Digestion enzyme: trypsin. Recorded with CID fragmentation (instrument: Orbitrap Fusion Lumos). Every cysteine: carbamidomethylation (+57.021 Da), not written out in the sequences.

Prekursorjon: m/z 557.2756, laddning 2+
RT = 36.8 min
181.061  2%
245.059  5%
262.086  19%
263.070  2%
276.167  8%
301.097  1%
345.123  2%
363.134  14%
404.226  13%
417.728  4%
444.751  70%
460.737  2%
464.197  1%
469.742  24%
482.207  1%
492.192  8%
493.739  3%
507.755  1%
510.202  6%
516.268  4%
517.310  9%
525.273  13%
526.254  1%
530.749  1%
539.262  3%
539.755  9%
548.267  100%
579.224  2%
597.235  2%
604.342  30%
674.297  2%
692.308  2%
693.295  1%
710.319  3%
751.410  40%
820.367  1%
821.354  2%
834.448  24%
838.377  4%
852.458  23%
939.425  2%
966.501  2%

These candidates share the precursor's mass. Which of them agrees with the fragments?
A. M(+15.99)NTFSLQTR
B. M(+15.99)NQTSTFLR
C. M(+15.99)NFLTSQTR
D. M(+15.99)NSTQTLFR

A fits best.

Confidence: probable, 90%
Interpreted peaks:
| m/z | ion |
|---|---|
| 245.06 | b2-NH3+ |
| 262.09 | b2+ |
| 276.17 | y2+ |
| 345.12 | b3-H2O+ |
| 363.13 | b3+ |
| 404.23 | y3+ |
| 417.73 | y7-H2O++ |
| 482.21 | a4+ |
| 492.19 | b4-H2O+ |
| 510.20 | b4+ |
| 517.31 | y4+ |
| 525.27 | precursor-CH4SO++ |
| 548.27 | precursor-H2O++ |
| 579.22 | b5-H2O+ |
| 597.24 | b5+ |
| 604.34 | y5+ |
| 692.31 | b6-H2O+ |
| 693.30 | b6-NH3+ |
| 710.32 | b6+ |
| 751.41 | y6+ |
| 820.37 | b7-H2O+ |
| 821.35 | b7-NH3+ |
| 834.45 | y7-H2O+ |
| 838.38 | b7+ |
| 852.46 | y7+ |
| 939.43 | b8+ |
| 966.50 | y8+ |